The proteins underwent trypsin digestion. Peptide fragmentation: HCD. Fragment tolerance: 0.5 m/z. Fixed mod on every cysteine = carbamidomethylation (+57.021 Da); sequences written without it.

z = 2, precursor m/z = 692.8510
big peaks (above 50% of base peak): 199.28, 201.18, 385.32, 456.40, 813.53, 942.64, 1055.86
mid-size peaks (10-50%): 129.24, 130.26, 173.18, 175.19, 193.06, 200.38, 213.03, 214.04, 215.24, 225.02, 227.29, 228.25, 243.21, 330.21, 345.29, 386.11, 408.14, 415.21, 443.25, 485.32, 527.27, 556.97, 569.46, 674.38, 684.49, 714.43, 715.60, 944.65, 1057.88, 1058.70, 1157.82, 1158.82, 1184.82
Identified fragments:
y1	175.19
y3	385.32
y4	456.40
y5	569.46
y6	684.49
y7	813.53
y8	942.64
y10	1184.82
b2	201.18
b3	330.21
b4	443.25
a2	173.18
a4	415.21
Best hit: AEELEEDLAPLR
Assignment confidence: confident, 99%
Alternatives: none
Chemical formula: C59H97N15O23
Calculated monoisotopic mass: 1383.6882 Da
Explained intensity: 46%
Protein match: Uncharacterized protein (DR_0291, Q9RXL9)
Residues: 108-119
Species: Deinococcus radiodurans
Observed mass: 1383.687 Da
Residues whose order the peaks leave open: A1-E2, P10-L11